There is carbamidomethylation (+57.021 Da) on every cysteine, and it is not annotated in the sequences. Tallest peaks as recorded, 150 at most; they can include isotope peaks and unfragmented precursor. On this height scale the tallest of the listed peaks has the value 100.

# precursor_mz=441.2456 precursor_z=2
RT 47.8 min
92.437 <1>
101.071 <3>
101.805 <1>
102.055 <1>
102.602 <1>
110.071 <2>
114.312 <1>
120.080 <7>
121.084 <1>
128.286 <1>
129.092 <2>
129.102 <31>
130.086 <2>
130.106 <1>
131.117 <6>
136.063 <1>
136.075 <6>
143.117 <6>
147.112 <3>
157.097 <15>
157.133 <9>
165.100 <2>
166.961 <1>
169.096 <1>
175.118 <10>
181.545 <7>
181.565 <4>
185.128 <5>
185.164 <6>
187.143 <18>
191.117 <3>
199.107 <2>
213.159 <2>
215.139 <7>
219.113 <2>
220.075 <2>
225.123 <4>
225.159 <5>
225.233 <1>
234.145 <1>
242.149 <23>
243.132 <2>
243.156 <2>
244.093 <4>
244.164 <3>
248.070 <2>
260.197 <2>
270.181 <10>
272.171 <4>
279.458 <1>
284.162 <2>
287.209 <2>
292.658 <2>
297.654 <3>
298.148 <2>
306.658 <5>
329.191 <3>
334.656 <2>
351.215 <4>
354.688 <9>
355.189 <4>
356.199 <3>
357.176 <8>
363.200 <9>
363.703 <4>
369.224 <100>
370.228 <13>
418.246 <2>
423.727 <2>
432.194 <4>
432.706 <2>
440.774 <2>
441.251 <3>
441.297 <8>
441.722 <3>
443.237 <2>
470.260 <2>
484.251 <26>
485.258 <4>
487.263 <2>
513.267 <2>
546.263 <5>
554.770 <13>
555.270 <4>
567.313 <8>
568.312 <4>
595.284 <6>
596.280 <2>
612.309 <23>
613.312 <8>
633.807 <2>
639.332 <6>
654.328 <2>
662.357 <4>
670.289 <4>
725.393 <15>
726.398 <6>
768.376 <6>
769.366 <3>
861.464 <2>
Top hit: GVLQDPPR (prob. 99%)
Mods: none; Chemical formula: C38H64N12O12; Mass error: -0.0 ppm; Matched intensity: 60%; Measured neutral mass: 880.477 Da
Peaks accounted for: 101.071 = immonium Q, 129.102 = a2, 130.106 = a2 M+1, 157.097 = b2, 175.118 = y1, 185.164 = int. VL-28, 213.159 = int. VL, 242.149 = int. LQ, 243.156 = int. LQ M+1, 244.093 = int. QD, 270.181 = b3, 272.171 = y2, 297.654 = y5-18^2+, 298.148 = y5-17^2+, 306.658 = y5^2+, 351.215 = y3-18, 354.688 = y6-17^2+, 355.189 = y6-17^2+ M+1, 357.176 = int. LQD, 363.200 = y6^2+, 363.703 = y6^2+ M+1, 369.224 = y3, 370.228 = y3 M+1, 484.251 = y4, 485.258 = y4 M+1, 513.267 = b5, 595.284 = y5-17, 612.309 = y5, 613.312 = y5 M+1, 725.393 = y6, 726.398 = y6 M+1

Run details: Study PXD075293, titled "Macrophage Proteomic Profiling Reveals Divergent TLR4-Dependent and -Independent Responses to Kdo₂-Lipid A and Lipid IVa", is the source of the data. The sample was taken from Mus musculus. Sample conditions: strain: immortalized bone-marrow-derived macrophages (iBMDM); material: cells; genotype: wild type; treatment: Pam3CSK4 priming then transfected Kdo2-lipid A (double stimulation); time: 6 h priming then 24 h transfection. Digestion was done with trypsin. Setup: LTQ Orbitrap Elite, HCD.